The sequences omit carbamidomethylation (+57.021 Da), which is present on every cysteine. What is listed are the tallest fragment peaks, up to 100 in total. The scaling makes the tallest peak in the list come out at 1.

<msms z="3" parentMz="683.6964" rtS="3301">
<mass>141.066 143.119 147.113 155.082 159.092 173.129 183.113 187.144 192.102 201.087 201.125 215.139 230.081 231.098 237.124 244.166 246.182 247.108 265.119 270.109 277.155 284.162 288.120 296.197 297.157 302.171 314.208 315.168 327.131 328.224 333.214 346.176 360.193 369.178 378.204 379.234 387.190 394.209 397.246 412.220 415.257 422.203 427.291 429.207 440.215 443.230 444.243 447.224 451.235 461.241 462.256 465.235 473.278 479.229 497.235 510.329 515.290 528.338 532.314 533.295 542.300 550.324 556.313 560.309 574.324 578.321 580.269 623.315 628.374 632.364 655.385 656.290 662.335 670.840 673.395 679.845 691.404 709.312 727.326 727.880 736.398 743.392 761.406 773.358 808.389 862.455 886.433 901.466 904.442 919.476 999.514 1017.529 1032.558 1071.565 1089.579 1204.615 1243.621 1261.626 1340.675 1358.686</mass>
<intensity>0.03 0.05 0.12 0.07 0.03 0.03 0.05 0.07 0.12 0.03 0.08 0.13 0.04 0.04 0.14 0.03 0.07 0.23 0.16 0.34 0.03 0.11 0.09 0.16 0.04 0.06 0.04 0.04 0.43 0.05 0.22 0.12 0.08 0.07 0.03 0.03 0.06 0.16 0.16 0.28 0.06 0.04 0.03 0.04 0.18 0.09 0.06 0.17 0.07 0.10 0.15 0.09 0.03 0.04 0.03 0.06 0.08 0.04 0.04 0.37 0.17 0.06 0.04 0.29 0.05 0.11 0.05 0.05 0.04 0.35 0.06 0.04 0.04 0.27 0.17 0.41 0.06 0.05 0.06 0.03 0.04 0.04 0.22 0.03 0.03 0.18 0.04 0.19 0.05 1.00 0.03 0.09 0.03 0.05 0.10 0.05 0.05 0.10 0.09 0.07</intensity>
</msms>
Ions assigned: 147.11 = y1, 155.08 = internal-PG, 173.13 = internal-TV-CO, 183.11 = internal-TV-H2O, 187.14 = internal-TL-CO, 201.09 = internal-AE, 201.13 = internal-TV, 215.14 = internal-TL, 231.10 = internal-TE, 237.12 = a2, 246.18 = y2, 247.11 = b2-H2O, 265.12 = b2, 270.11 = internal-PGD, 284.16 = internal-TVT-H2O, 288.12 = internal-GTE, 296.20 = internal-VTL-H2O, 302.17 = internal-TVT, 314.21 = internal-VTL, 327.13 = internal-PGDG, 328.22 = internal-TLI, 333.21 = y3, 346.18 = b3-H2O, 387.19 = internal-GTEV, 415.26 = internal-TVTL, 427.29 = internal-VTLI, 440.22 = internal-PGDGI, 444.24 = y4-H2O, 447.22 = b4-H2O, 451.24 = y9-H2O^2, 462.26 = y4, 465.24 = b4, 497.24 = internal-PGDGIG, 533.30 = y5, 550.32 = a5, 560.31 = b5-H2O, 578.32 = b5, 632.36 = y6, 670.84 = y14-H2O^2, 673.40 = b6-H2O, 679.85 = y14^2, 691.40 = b6, 727.88 = y15-NH3^2, 743.39 = y7-H2O, 761.41 = y7, 862.46 = y8, 901.47 = y9-H2O, 919.48 = y9, 999.51 = b10-H2O, 1017.53 = b10, 1032.56 = y10, 1071.57 = y11-H2O, 1089.58 = y11, 1204.62 = y12, 1243.62 = y13-H2O, 1261.63 = y13, 1340.68 = y14-H2O, 1358.69 = y14
Top hit: YTVTLIPGDGIGTEVAESVK (prob. 99%)
Formula: C91H149N21O32; Monoisotopic mass: 2048.0678 Da; Intensity explained: 76%; Source protein: Isocitrate dehydrogenase [NAD] subunit 1, mitochondrial (FUG_LOCUS18700, A0A2H3GY98); Neutral mass: 2048.067 Da; Residues the ladder does not order: Y1-T2, V3-T4

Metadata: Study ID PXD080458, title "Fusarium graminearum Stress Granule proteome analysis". Sample organism: Fusarium graminearum. Conditions of this sample: extract: stress granule-enriched fraction. The peptides result from digestion with trypsin. These spectra were measured on Q Exactive.